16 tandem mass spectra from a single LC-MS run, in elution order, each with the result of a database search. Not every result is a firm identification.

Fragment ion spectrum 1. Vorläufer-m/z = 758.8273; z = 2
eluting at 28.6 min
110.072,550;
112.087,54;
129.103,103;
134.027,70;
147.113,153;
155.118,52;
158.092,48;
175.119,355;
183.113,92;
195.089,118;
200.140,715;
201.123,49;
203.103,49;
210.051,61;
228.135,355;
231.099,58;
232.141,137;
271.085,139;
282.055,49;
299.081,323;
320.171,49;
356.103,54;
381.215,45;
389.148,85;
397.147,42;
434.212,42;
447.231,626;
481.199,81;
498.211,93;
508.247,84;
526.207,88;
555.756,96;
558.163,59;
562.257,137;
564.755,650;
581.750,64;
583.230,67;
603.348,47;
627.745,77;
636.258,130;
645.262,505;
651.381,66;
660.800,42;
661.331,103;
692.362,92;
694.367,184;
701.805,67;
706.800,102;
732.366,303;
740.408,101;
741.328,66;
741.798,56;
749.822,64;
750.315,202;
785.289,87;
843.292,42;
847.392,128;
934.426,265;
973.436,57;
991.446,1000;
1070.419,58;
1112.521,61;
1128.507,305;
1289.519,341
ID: N(deam)IC(cam)HGSDAVDSANR
P(correct): 85%
Next best: another sequence or form, 15%
Precursor error: +1.9 ppm
Share of listed intensity explained: 55%
From protein: Nucleoside diphosphate kinase (ndk-1, Q93576)
Order not shown by the fragments: N1-C3, S11-N13
Assigned peaks: 110.072: Imm-H, 112.087: Imm-R-NH3, 158.092: y1-NH3, 175.119: y1, 195.089: int HG, 201.123: a2, 389.148: b3, 397.147: int HGSD, 447.231: y4, 498.211: a4, 526.207: b4, 555.756: y11-H2O²⁺, 562.257: y5, 564.755: y11²⁺, 583.230: b5, 636.258: y12-NH3²⁺, 661.331: y6, 732.366: y7, 749.822: p-H2O²⁺, 750.315: p-NH3²⁺, 785.289: b7, 847.392: y8, 934.426: y9, 973.436: y10-H2O, 991.446: y10, 1070.419: b10, 1128.507: y11

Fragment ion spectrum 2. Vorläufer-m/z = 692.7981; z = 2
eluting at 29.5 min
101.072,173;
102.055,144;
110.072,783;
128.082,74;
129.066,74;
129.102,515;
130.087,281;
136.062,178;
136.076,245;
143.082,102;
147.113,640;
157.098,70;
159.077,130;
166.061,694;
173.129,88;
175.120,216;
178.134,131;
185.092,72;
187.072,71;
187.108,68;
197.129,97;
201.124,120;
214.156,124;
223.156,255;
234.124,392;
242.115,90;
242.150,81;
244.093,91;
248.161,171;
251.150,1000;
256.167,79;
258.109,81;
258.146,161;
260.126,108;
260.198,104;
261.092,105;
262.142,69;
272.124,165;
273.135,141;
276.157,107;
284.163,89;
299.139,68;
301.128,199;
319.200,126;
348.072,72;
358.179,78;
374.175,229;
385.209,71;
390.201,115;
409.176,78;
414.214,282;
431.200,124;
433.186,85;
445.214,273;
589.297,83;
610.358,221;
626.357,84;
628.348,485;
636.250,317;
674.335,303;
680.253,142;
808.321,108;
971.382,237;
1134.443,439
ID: IHYYQC(cam)EN(deam)EK
P(correct): 60%
Next best: IHYYQ(deam)C(cam)ENEK, 25%; another sequence or form, 15%
The site of the modification is ambiguous.
From protein: Protein sleepless (C15H9.9, Q18032)
Assigned peaks for the first candidate: 101.072: Imm-Q, 102.055: Imm-E, 110.072: Imm-H, 129.102: y1-H2O, 130.087: y1-NH3, 136.076: Imm-Y, 147.113: y1, 223.156: a2, 251.150: b2, 258.146: y2-H2O, 273.135: int HY-CO, 276.157: y2, 301.128: int HY, 414.214: b3, 433.186: b6²⁺, 636.250: y9²⁺, 680.253: y5, 808.321: y6, 971.382: y7, 1134.443: y8

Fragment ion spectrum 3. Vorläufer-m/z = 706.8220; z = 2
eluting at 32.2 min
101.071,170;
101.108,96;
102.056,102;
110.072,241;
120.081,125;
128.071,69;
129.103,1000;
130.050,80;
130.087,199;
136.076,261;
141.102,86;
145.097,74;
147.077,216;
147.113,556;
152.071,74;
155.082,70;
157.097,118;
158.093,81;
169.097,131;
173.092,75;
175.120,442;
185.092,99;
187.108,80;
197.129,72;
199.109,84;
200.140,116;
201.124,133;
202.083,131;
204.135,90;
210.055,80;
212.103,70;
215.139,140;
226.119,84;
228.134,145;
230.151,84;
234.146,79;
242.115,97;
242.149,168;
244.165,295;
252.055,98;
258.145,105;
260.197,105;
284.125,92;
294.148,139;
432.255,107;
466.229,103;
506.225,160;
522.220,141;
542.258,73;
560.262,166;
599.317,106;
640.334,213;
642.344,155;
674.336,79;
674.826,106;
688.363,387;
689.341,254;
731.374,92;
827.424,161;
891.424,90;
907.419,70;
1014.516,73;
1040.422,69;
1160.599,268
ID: KFDDP(ox)AVQSDM(ox)K
P(correct): 35%
Next best: another sequence or form, 65%
Assigned peaks: 101.071: Imm-Q, 101.108: a1, 120.081: Imm-F, 129.103: y1-H2O, 130.087: y1-NH3, 147.113: y1, 230.151: y2-CH4SO, 294.148: y2, 506.225: b4, 674.826: p-CH4SO²⁺, 907.419: y8

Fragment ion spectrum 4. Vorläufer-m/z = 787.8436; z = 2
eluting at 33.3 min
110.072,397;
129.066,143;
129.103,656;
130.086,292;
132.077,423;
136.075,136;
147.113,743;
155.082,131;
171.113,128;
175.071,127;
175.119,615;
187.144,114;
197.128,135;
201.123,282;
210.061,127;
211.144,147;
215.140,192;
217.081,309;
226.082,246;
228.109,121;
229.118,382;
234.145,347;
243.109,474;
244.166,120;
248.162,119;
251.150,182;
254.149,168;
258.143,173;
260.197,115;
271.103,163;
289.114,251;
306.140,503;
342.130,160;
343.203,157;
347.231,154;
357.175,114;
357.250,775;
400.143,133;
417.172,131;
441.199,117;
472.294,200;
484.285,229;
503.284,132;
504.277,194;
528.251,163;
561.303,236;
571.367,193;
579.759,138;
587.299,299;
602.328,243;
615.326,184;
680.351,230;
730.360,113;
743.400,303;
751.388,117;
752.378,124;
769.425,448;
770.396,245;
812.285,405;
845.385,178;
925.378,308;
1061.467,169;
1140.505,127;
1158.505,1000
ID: SSNQPTDDDMHISK
P(correct): 99%
Next best: n/a
Precursor error: +3.0 ppm
Share of listed intensity explained: 34%
From protein: Proton-coupled zinc antiporter SLC30A9, mitochondrial (slc-30a9, Q3V5J4)
Order not shown by the fragments: T6-D7
Assigned peaks: 110.072: Imm-H, 129.103: y1-H2O, 130.086: y1-NH3, 147.113: y1, 175.071: b2, 234.145: y2, 271.103: b3-H2O, 289.114: b3, 347.231: y3, 400.143: b4-NH3, 417.172: b4, 484.285: y4, 579.759: y10²⁺, 615.326: y5, 730.360: y6, 845.385: y7, 1061.467: y9, 1140.505: y10-H2O, 1158.505: y10

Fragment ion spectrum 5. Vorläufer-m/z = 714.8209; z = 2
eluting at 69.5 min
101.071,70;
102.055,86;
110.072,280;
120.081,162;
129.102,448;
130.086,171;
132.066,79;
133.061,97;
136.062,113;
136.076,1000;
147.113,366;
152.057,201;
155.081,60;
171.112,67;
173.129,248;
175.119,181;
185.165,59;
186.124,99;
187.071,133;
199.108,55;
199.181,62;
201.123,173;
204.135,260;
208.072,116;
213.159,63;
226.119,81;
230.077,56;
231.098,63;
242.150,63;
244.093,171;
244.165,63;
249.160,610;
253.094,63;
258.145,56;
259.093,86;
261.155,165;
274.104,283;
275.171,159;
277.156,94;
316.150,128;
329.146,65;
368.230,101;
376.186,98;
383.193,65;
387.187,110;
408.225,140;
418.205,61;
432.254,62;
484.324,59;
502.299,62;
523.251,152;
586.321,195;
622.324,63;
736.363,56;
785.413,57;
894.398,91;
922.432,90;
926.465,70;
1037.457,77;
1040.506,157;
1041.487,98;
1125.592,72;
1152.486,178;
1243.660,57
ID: LYDDGENVDFNK
P(correct): 99%
Next best: n/a
Precursor error: +4.7 ppm
Share of listed intensity explained: 43%
From protein: Palmitoyltransferase (dhhc-1, O62144)
Order not shown by the fragments: L1-Y2, G5-E6
Assigned peaks: 102.055: Imm-E, 120.081: Imm-F, 129.102: y1-H2O, 130.086: y1-NH3, 136.076: Imm-Y, 147.113: y1, 249.160: a2, 261.155: y2, 277.156: b2, 329.146: int NVD, 408.225: y3, 523.251: y4, 622.324: y5, 736.363: y6, 922.432: y8, 1037.457: y9, 1152.486: y10

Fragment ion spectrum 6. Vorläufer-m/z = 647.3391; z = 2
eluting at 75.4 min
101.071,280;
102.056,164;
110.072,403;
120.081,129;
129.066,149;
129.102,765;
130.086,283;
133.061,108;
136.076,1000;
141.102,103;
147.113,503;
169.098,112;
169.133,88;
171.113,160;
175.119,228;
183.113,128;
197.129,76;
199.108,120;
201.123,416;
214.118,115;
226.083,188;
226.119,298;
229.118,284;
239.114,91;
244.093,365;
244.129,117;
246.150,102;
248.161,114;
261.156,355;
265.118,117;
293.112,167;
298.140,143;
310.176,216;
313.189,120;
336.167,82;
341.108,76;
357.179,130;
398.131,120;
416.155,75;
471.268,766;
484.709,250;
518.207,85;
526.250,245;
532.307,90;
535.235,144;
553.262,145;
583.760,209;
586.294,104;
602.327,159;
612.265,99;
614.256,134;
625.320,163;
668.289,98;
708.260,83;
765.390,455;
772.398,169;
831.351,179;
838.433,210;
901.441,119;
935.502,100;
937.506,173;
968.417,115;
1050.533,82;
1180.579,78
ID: LN(deam)QVNVVSEYK
P(correct): 99%
Next best: n/a
Precursor error: +1.9 ppm
Share of listed intensity explained: 40%
Order not shown by the fragments: N5-V6, S8-E9
Assigned peaks: 101.071: Imm-Q, 102.056: Imm-E, 129.102: y1-H2O, 130.086: y1-NH3, 136.076: Imm-Y, 147.113: y1, 201.123: a2, 229.118: b2, 310.176: y2, 313.189: int VNV, 357.179: b3, 526.250: y4, 553.262: b5-NH3, 625.320: y5, 838.433: y7, 937.506: y8, 1180.579: y10

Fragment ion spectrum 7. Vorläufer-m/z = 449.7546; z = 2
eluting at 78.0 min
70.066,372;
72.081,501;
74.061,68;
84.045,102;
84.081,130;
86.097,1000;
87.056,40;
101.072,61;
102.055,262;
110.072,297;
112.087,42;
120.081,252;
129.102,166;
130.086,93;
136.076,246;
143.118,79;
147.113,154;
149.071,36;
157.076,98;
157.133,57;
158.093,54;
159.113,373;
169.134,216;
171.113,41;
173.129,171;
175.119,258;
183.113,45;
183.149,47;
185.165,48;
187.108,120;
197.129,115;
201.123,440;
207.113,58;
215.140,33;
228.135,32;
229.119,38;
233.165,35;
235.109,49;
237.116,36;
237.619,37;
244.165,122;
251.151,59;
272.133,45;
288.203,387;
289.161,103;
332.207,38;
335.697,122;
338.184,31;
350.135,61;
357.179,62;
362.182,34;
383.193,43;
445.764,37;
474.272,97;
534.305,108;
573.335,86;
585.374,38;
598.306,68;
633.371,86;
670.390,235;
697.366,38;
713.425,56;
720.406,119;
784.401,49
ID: LSVLM(ox)YR with an M+1 precursor
P(correct): 55%
Next best: LDPVLADR, 10%; another sequence or form, 35%
More than one peptide fits the precursor and some of the fragments.
Assigned peaks for the first candidate: 72.081: Imm-V, 86.097: Imm-L/I, 112.087: Imm-R-NH3, 136.076: Imm-Y, 158.093: y1-NH3, 173.129: a2, 175.119: y1, 183.113: b2-H2O, 201.123: b2, 338.184: y2, 534.305: y4-CH4SO, 598.306: y4, 633.371: y5-CH4SO, 697.366: y5, 720.406: y6-CH4SO, 784.401: y6

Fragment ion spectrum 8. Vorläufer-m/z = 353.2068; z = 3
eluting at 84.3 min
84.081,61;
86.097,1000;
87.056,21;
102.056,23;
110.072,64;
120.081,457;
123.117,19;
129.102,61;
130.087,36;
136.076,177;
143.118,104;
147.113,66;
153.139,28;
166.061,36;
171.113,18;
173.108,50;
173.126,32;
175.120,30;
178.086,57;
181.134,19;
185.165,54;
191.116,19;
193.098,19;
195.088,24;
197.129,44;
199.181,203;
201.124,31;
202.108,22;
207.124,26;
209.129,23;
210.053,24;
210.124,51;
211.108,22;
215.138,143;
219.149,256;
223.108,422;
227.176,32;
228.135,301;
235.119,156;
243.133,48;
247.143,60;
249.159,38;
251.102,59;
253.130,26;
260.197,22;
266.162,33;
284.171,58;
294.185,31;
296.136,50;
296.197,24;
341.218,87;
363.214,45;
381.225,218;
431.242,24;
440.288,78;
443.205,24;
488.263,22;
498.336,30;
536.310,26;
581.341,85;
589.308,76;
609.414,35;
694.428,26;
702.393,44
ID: SYLISLPHK
P(correct): 85%
Next best: another sequence or form, 15%
Precursor error: +1.7 ppm
Share of listed intensity explained: 52%
From protein: Mitogen-activated protein kinase mpk-1 (mpk-1, P39745)
Order not shown by the fragments: S1-Y2, S5-L6
Assigned peaks: 84.081: Imm-K-NH3, 86.097: Imm-L/I, 110.072: Imm-H, 129.102: y1-H2O, 130.087: y1-NH3, 136.076: Imm-Y, 147.113: y1, 191.116: y3²⁺, 199.181: int LI-CO, 201.124: int IS, 207.124: int PH-CO, 223.108: a2, 227.176: int LI, 235.119: int PH, 251.102: b2, 266.162: y2-H2O, 284.171: y2, 363.214: y3-H2O, 381.225: y3, 581.341: y5, 694.428: y6

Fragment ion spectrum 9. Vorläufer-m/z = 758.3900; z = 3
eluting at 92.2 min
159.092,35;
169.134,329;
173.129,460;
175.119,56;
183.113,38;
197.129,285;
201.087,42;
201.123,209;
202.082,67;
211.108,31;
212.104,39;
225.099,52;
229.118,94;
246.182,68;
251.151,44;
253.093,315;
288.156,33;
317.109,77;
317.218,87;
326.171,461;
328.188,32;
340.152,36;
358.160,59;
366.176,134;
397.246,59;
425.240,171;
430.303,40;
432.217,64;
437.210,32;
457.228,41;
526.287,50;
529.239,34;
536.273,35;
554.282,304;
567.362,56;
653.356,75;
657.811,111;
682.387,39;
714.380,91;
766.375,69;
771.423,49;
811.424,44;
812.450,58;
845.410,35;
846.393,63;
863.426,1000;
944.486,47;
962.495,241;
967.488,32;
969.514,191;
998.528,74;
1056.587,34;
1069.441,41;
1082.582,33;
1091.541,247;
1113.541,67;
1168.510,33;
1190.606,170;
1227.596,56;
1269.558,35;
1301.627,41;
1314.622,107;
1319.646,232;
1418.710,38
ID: LGYDPNANPPNYGKPDELVAK with an M+1 precursor
P(correct): 55%
Next best: another sequence or form, 45%
Assigned peaks: 201.123: y2-NH3, 317.218: y3, 430.303: y4, 714.380: y13²⁺, 771.423: y7

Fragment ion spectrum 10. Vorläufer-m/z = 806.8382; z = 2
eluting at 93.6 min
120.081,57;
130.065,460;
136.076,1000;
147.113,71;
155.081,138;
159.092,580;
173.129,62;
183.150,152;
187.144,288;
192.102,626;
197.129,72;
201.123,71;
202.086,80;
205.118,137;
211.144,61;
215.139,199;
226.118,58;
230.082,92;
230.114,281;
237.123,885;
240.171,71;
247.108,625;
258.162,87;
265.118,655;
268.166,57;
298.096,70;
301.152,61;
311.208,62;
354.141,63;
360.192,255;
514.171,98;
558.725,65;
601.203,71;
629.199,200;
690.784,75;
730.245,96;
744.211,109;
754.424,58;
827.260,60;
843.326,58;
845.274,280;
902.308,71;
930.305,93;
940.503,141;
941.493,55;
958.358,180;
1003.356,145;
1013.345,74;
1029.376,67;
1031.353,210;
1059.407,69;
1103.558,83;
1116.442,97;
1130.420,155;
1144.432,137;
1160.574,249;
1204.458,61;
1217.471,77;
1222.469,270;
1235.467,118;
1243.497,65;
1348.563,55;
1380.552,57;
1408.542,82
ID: YTITDDC(cam)HTDWVS
P(correct): 55%
Next best: another sequence or form, 45%
Assigned peaks: 136.076: Imm-Y, 159.092: Imm-W, 187.144: int TI-CO, 197.129: int TI-H2O, 205.118: y2, 215.139: int TI, 237.123: a2, 247.108: b2-H2O, 265.118: b2, 298.096: int C(cam)H, 354.141: int HTD, 360.192: b3-H2O, 514.171: int DC(cam)HT, 1204.458: b10-H2O, 1222.469: b10, 1235.467: y10, 1348.563: y11, 1380.552: a11, 1408.542: b11

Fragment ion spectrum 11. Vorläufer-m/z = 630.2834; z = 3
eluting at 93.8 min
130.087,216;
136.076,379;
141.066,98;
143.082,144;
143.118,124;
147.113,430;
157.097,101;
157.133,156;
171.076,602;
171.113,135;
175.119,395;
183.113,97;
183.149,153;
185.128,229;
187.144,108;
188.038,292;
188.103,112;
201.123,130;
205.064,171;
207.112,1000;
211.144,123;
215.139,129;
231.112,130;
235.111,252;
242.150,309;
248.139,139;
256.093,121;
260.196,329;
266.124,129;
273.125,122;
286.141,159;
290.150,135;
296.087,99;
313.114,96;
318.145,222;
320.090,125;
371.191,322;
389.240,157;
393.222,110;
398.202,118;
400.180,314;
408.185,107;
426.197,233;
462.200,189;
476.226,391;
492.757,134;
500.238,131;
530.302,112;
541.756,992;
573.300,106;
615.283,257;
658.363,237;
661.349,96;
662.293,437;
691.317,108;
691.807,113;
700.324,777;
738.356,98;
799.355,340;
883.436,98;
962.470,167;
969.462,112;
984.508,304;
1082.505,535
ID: GM(ox)DGLP(ox)GFP(ox)GLHGEP(ox)GMR
P(correct): 60%
Next best: GM(ox)DGLP(ox)GFP(ox)GLHGEPGM(ox)R, 15%; another sequence or form, 25%
The site of the modification is ambiguous.
Assigned peaks for the first candidate: 141.066: b2-CH4SO, 175.119: y1, 205.064: b2, 256.093: b3-CH4SO, 286.141: int DGL, 313.114: b4-CH4SO, 318.145: int P(ox)GF, 320.090: b3, 400.180: y7²⁺, 426.197: b5-CH4SO, 476.226: y4, 541.756: y10²⁺, 662.293: y6, 691.317: y13-H2O²⁺, 691.807: y13-NH3²⁺, 700.324: y13²⁺, 799.355: y7, 969.462: y9, 1082.505: y10

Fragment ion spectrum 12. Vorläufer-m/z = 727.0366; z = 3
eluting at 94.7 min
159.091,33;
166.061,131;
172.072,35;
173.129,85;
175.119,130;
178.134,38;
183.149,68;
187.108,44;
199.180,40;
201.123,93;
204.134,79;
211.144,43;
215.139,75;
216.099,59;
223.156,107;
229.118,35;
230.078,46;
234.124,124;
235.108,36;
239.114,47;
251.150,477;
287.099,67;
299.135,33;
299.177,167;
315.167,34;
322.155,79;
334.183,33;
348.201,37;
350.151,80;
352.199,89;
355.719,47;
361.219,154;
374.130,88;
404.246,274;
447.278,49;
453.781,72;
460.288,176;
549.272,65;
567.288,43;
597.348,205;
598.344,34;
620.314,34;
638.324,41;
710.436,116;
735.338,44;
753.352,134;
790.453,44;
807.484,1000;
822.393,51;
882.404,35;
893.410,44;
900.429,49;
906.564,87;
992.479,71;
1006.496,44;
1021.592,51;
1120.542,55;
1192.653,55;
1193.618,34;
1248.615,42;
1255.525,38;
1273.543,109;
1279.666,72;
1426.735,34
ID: LHTNTADFSGNDVPLHVSVR
P(correct): 99%
Next best: n/a
Precursor error: +2.8 ppm
Share of listed intensity explained: 77%
From protein: 32 kDa GBP (lec-2, Q20684)
Order not shown by the fragments: L1-H2, N4-T5, G10-N11, S18-V19
Assigned peaks: 172.072: int GN, 175.119: y1, 183.149: int PL-CO, 187.108: int VS, 211.144: int PL, 216.099: int TN, 223.156: a2, 230.078: int ND, 235.108: int FS, 239.114: int HT, 251.150: b2, 287.099: int GND, 299.177: y5²⁺, 334.183: b3-H2O, 348.201: int PLH, 352.199: b3, 355.719: y6²⁺, 361.219: y3, 374.130: int SGND, 404.246: y7²⁺, 453.781: y8²⁺, 460.288: y4, 549.272: b5-H2O, 567.288: b5, 597.348: y5, 620.314: b6-H2O, 638.324: b6, 710.436: y6, 735.338: b14²⁺, 753.352: b7, 790.453: y7-NH3, 807.484: y7, 882.404: b8-H2O, 900.429: b8, 906.564: y8, 1021.592: y9, 1192.653: y11, 1255.525: b12-H2O, 1273.543: b12, 1279.666: y12, 1426.735: y13

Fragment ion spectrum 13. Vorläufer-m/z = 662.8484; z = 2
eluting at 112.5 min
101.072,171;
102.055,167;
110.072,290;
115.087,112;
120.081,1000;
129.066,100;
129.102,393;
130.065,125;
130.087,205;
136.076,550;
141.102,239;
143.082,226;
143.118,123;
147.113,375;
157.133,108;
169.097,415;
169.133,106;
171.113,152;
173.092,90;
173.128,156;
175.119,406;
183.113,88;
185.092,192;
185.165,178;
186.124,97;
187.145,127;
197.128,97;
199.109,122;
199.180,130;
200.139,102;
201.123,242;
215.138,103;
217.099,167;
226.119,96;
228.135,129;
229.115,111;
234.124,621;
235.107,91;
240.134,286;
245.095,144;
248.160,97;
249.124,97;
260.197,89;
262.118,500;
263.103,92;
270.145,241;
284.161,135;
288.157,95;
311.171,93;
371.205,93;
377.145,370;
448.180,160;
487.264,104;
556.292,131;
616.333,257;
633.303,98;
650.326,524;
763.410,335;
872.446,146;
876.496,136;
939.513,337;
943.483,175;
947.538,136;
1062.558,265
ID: AAAPAAGGAAPAAETK
P(correct): 90%
Next best: n/a
Precursor error: +3.0 ppm
Share of listed intensity explained: 19%
From protein: Large ribosomal subunit protein P1 (rplp-1, P91913)
Order not shown by the fragments: G7-A10, P11-E14
Assigned peaks: 102.055: Imm-E, 115.087: a2, 129.102: y1-H2O, 130.087: y1-NH3, 143.082: b2, 147.113: y1, 186.124: a3, 248.160: y2, 311.171: b4, 556.292: y13²⁺, 616.333: y6, 872.446: y10, 943.483: y11

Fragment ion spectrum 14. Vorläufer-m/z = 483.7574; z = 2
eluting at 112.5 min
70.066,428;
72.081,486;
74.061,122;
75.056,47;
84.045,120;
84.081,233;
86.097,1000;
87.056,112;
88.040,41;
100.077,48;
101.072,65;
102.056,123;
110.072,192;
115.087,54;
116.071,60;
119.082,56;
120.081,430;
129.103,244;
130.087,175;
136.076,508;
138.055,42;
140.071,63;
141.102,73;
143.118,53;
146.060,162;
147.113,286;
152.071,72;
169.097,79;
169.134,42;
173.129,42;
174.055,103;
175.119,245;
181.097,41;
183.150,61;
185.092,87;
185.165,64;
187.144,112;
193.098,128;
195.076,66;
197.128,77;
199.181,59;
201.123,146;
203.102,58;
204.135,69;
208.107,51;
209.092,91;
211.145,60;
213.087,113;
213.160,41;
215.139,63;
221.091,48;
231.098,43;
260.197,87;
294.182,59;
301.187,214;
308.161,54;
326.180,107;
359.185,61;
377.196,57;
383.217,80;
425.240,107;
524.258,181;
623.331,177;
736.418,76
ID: ETIVFW(ox)R
P(correct): 75%
Next best: another sequence or form, 25%
Assigned peaks: 72.081: Imm-V, 74.061: Imm-T, 84.045: Imm-E-H2O, 86.097: Imm-L/I, 102.056: a1, 120.081: Imm-F, 175.119: y1, 203.102: a2, 213.087: b2-H2O, 231.098: b2, 359.185: y2-H2O, 377.196: y2, 425.240: b4-H2O, 524.258: y3, 623.331: y4, 736.418: y5

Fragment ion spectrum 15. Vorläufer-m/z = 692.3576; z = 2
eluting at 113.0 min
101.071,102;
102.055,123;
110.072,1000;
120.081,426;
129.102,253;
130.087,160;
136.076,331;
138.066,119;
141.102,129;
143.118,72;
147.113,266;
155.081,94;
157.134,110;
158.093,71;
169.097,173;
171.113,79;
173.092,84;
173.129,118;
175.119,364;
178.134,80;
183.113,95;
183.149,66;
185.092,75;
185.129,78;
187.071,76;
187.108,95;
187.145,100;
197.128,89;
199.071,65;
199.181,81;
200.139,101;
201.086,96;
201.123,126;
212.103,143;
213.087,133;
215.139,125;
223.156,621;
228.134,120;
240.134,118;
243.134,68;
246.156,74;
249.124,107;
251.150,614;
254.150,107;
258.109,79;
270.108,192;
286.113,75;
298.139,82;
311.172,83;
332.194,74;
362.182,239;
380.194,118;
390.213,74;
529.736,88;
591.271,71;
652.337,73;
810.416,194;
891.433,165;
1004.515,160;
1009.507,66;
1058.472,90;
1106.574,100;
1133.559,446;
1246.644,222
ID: HLEITNW(ox)LGER
P(correct): 65%
Next best: another sequence or form, 35%
Assigned peaks: 102.055: Imm-E, 110.072: Imm-H, 158.093: y1-NH3, 175.119: y1, 223.156: a2, 251.150: b2, 362.182: b3-H2O, 380.194: b3, 891.433: y7, 1004.515: y8, 1133.559: y9, 1246.644: y10

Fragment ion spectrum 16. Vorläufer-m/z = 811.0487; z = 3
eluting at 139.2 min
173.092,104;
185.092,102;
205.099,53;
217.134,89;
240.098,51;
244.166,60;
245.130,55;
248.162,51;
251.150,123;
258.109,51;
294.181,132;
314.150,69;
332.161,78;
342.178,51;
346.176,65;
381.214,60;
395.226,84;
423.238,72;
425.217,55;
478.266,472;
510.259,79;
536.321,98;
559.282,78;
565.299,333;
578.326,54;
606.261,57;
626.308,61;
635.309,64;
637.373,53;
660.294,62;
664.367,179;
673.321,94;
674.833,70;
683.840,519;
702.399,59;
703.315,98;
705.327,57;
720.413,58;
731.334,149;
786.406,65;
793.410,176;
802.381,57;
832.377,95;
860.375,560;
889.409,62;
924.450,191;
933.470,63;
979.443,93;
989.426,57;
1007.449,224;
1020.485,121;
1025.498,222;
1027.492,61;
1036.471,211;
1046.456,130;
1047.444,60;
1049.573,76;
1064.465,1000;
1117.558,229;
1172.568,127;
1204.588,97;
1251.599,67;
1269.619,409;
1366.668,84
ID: ATDRDTAEFGPPFTMEVSPSFK with an M+1 precursor
P(correct): 99%
Next best: n/a
Share of listed intensity explained: 77%
From protein: Cadherin-related hmr-1 (hmr-1, Q967F4)
Order not shown by the fragments: A1-T2, D3-T6, F21-K22
Assigned peaks: 173.092: b2, 185.092: int SP, 205.099: int FG, 217.134: int PF-CO, 245.130: int PF, 294.181: y2, 314.150: int PSF-H2O, 332.161: int PSF, 346.176: int PFT, 381.214: y3, 478.266: y4, 565.299: y5, 606.261: int PFTME, 626.308: y11-H2O²⁺, 635.309: y11²⁺, 660.294: b6, 664.367: y6, 674.833: y12-H2O²⁺, 683.840: y12²⁺, 703.315: int PPFTME, 705.327: int PFTMEV, 731.334: b7, 793.410: y7, 832.377: a8, 860.375: b8, 924.450: y8, 979.443: a9, 989.426: b9-H2O, 1007.449: b9, 1025.498: y9, 1036.471: a10, 1046.456: b10-H2O, 1047.444: b10-NH3, 1064.465: b10, 1172.568: y10, 1251.599: y11-H2O, 1269.619: y11, 1366.668: y12

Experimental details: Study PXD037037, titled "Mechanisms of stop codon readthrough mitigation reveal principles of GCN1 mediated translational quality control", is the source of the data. Species listed for the study: Caenorhabditis elegans and Homo sapiens. Protease used: trypsin. The spectra come from Q Exactive HF, and fragmentation was by HCD.